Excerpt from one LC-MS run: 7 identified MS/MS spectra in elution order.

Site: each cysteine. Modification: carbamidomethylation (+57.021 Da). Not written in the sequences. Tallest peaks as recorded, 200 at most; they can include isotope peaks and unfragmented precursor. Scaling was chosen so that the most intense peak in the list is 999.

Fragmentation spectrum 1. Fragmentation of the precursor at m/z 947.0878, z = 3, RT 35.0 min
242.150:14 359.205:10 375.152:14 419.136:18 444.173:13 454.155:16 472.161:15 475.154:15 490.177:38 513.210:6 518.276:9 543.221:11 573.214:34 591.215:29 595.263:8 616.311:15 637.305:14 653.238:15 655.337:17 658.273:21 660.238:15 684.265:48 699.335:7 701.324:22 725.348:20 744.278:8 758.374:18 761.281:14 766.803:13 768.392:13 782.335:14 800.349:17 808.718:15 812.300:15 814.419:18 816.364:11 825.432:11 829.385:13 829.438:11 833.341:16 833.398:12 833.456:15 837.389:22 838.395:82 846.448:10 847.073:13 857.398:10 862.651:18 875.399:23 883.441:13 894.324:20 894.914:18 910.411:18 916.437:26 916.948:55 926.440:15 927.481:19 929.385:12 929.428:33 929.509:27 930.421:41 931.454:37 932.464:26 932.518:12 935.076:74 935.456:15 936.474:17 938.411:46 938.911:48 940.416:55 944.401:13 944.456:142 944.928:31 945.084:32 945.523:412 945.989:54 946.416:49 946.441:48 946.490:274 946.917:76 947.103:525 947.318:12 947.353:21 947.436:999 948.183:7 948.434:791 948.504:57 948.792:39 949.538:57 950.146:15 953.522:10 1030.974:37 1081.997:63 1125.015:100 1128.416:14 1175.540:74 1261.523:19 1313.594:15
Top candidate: DTSDATSTDNGVPESAEKPVQMETDSK
Probability correct: 0.90
Fragment ions: y13++ 725.348, y15++ 838.395, y17++ 916.437, y19++ 1030.974, y21++ 1125.015, y22++ 1175.540, b4 419.136, b5 490.177, b9 894.324, b13 1261.523, y11-H2O++ 637.305, y15-H2O++ 829.385, b5-H2O 472.161, b6-H2O 573.214, int TSDA 375.152

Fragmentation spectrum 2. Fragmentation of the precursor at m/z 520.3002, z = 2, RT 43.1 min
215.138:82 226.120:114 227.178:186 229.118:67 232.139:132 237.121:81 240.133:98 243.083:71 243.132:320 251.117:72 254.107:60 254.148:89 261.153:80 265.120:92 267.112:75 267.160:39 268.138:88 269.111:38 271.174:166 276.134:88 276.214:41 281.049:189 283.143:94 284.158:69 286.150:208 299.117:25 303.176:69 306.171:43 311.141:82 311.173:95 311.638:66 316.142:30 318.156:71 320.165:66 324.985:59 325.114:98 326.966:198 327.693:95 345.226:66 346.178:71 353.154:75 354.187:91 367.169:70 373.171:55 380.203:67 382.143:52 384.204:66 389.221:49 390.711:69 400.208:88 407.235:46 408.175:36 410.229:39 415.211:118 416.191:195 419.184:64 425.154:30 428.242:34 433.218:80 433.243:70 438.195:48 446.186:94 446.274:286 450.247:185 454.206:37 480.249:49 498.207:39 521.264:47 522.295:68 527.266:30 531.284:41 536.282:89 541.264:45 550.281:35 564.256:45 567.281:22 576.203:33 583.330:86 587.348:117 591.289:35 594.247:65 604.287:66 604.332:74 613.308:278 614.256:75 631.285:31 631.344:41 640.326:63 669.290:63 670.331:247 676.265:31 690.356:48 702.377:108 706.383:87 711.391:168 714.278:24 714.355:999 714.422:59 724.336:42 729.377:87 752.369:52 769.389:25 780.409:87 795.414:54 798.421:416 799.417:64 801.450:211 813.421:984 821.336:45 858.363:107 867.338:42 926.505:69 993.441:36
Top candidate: LLVTYFQR
Probability correct: 0.99
Fragment ions: y2 303.176, y3 450.247, y4 613.308, y5 714.355, y6 813.421, y7 926.505, b2 227.178, y2-NH3 286.150, y3-NH3 433.218, y6-H2O 795.414

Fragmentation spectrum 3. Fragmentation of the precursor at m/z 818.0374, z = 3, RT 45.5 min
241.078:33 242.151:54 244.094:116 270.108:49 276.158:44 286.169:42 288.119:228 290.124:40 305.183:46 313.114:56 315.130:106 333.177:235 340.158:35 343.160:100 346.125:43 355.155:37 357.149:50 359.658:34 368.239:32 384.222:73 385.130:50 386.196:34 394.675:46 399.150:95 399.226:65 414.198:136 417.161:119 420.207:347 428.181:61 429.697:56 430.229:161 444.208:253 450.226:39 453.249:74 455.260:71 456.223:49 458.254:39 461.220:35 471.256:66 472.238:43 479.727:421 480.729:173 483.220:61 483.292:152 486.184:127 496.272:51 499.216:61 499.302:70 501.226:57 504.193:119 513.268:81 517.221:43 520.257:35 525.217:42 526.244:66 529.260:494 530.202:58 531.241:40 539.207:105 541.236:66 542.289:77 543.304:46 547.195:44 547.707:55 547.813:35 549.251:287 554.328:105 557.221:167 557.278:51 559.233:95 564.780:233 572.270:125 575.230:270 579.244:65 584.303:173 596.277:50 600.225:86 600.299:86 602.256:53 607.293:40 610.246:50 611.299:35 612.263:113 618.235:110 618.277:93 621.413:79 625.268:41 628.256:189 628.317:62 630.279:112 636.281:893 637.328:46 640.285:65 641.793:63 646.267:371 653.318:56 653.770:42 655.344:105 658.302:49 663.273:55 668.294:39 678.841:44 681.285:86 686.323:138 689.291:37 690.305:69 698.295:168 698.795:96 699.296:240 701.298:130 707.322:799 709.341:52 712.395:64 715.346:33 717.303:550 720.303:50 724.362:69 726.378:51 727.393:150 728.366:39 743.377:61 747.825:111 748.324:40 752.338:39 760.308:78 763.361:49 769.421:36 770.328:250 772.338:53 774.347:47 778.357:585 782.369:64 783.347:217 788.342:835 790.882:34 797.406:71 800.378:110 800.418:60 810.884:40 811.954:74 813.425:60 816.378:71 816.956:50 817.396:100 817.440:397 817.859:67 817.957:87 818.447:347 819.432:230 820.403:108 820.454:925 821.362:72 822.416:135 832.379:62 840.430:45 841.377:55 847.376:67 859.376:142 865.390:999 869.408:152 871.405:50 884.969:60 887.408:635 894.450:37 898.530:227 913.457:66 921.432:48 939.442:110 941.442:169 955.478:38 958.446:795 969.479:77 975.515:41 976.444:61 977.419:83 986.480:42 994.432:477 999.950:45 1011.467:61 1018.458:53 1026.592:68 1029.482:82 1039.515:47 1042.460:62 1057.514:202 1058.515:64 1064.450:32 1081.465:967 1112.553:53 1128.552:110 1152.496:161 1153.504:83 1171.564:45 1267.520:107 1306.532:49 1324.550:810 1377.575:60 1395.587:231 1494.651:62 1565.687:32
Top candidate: SAEESAAAAVAVAGDASESAASESGEK
Probability correct: 0.99
Fragment ions: y2 276.158, y3 333.177, y4 420.207, y5 549.251, y6 636.281, y7 707.322, y8 778.357, y9 865.390, y10 994.432, y11 1081.465, y11++ 541.236, y12 1152.496, y13 1267.520, y14 1324.550, y15 1395.587, y15++ 698.295, y16 1494.651, y16++ 747.825, y17 1565.687, y17++ 783.347, y21++ 939.442, b3 288.119, b4 417.161, b5 504.193, b6 575.230, b7 646.267, b8 717.303, b9 788.342, b10 887.408, b11 958.446, b12 1057.514, b13 1128.552, y5-H2O 531.241, y6-H2O 618.277, y9-H2O 847.376, y13-H2O++ 625.268, y14-H2O 1306.532, y14-H2O++ 653.770, y15-H2O 1377.575, y15-H2O++ 689.291, y17-H2O++ 774.347, b3-H2O 270.108, b4-H2O 399.150, b5-H2O 486.184, b6-H2O 557.221, b7-H2O 628.256, b8-H2O 699.296, b9-H2O 770.328, int AAV 242.151, int AGD 244.094, int AGDA 315.130, int VAGD 343.160, int EES 346.125, y15++ M+1 698.795, y16++ M+1 748.324, b12 M+1 1058.515, y12 M+1 1153.504

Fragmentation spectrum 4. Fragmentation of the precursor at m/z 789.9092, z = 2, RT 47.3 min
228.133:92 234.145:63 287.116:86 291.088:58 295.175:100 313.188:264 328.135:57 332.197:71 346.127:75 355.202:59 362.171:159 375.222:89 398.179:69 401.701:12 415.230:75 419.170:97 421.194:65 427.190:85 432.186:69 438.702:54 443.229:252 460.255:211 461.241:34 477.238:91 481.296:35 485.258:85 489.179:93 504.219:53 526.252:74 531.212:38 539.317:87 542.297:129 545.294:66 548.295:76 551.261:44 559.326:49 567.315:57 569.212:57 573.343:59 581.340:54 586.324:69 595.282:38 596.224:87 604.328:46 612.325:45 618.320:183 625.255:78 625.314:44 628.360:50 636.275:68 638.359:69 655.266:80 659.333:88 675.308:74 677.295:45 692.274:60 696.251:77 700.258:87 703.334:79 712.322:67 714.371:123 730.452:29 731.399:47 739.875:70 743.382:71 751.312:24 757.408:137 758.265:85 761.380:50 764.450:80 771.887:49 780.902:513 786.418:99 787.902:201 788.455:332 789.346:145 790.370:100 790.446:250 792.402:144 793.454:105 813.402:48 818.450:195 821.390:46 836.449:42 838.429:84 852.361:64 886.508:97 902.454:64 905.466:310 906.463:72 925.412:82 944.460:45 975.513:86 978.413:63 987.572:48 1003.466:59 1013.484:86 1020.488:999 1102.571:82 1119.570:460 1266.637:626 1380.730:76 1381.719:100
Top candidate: QAIFVDSSINDTIR
Probability correct: 0.99
Fragment ions: y5 618.320, y6 731.399, y7 818.450, y8 905.466, y9 1020.488, y10 1119.570, y11 1266.637, b3 313.188, b4 460.255, b5 559.326, b7 761.380, y6-NH3 714.371, y9-NH3 1003.466, y11-NH3++ 625.314, b3-H2O 295.175, b4-NH3 443.229, b5-NH3 542.297, b7-H2O 743.382, b9-NH3 944.460, parent-H2O++ 780.902, int IN 228.133, int AIF 332.197, int FVD 362.171, y8 M+1 906.463

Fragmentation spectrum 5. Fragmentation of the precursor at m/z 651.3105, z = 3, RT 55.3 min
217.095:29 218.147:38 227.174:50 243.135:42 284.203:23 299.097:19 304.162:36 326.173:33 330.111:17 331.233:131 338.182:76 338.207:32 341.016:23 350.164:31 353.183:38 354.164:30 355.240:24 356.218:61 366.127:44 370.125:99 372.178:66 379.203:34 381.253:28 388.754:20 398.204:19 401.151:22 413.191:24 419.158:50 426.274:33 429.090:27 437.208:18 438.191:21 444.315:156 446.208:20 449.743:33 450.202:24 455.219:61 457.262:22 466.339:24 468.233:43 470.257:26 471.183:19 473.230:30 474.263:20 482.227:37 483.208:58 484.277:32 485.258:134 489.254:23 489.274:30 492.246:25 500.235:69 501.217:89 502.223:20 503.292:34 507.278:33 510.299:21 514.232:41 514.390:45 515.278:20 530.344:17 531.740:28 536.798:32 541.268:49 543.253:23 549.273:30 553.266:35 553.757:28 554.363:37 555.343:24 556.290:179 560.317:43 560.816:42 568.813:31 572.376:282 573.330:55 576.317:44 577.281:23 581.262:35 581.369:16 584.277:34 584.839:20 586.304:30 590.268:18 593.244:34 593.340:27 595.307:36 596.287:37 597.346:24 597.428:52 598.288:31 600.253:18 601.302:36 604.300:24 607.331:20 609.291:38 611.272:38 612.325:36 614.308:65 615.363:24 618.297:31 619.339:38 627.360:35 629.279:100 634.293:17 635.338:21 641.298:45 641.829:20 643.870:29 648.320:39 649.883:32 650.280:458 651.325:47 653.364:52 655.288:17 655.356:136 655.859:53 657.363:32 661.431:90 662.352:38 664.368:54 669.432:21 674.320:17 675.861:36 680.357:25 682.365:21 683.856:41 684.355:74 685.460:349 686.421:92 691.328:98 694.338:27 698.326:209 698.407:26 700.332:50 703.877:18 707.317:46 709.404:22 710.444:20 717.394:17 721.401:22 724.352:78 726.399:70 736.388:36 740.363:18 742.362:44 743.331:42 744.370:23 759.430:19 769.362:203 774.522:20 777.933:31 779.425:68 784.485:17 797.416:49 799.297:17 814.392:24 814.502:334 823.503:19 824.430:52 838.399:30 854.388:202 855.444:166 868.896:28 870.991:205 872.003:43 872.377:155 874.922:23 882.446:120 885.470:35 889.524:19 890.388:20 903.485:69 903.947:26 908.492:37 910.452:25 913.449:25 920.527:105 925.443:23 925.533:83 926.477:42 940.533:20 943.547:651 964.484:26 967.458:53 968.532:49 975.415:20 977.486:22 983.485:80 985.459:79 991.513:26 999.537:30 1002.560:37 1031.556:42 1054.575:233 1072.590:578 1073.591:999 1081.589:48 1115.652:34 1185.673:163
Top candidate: FHSEIEELLYSDVENK
Probability correct: 0.90
Fragment ions: y4 489.274, y5 604.300, y6 691.328, y7 854.388, y8 967.458, b4 501.217, b6 743.331, b6++ 372.178, b7 872.377, b8 985.459, b5-H2O 596.287, b4 M+1 502.223
Another precursor seems to contribute: LLEEEIQILAK (2+), giving b2 227.174, y3 331.233, b3 356.218, y4 444.315, b4 485.258, y5 572.376, y6 685.460, y7 814.502, b7 855.444, y8 943.547, b8 968.532, y9 1072.590, y10 1185.673

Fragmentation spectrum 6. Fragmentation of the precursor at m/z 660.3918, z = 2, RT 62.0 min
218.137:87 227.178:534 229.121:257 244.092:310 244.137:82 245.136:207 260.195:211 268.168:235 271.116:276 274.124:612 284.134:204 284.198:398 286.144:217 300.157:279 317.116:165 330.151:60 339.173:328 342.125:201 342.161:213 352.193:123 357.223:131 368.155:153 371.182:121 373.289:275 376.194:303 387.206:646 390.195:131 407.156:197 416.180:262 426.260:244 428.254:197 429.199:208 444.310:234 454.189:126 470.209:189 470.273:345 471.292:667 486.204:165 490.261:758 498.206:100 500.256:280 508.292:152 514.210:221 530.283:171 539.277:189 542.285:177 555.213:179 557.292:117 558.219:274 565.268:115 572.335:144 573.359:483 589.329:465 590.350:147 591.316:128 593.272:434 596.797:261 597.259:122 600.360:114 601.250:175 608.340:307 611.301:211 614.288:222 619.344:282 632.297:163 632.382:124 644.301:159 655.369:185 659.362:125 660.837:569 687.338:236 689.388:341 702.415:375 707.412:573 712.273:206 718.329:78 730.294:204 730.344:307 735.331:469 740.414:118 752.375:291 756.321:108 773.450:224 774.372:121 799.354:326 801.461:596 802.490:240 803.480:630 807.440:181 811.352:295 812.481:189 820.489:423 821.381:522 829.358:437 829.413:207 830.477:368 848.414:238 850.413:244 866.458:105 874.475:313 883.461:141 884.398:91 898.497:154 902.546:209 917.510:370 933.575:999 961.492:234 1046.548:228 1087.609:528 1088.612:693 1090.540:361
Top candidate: AMAIILVQSVFK
Probability correct: 0.90
Fragment ions: y5 608.340, y6 707.412, y7 820.489, y8 933.575, b3 274.124, b4 387.206, y5-NH3 591.316, y6-H2O 689.388, y7-H2O 802.490, y7-NH3 803.480

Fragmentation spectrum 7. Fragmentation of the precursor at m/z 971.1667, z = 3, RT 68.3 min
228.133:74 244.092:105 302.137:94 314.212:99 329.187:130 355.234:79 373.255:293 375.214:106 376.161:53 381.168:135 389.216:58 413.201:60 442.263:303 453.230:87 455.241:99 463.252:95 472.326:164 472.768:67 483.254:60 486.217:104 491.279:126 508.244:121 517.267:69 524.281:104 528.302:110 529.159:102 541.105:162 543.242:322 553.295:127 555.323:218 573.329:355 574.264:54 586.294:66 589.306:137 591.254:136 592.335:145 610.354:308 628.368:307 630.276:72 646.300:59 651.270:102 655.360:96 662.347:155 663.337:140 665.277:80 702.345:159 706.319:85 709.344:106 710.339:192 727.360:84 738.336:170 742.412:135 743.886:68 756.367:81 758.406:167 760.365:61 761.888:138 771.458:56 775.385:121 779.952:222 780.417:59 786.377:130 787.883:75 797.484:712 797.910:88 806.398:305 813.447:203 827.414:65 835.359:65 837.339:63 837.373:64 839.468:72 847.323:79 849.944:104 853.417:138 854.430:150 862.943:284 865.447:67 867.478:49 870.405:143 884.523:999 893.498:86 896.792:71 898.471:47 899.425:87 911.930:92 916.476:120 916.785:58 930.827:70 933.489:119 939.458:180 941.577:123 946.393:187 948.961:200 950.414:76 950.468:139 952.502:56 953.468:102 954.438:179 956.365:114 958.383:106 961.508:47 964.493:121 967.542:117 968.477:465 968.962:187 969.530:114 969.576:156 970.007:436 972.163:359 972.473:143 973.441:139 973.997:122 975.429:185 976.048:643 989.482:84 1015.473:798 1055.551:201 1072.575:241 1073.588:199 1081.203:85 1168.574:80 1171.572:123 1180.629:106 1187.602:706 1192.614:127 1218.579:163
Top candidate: SIIQSVNANQGGELEAIDGMSPLDVVVR
Probability correct: 0.90
Fragment ions: y3 373.255, y4 472.326, y7 797.484, y8 884.523, y10 1072.575, y11 1187.602, b3 314.212, b4 442.263, b6 628.368, b7 742.412, b8 813.447, b10 1055.551, y8-NH3 867.478, y16-H2O++ 862.943, b6-H2O 610.354, int GGE 244.092, int IIQ 355.234, int SPLD 413.201

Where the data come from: Biological source: Arabidopsis thaliana. The sample: extract: IgG bead affinity purification, in-gel tryptic digest. The digesting enzyme was trypsin. Spectra from maXis.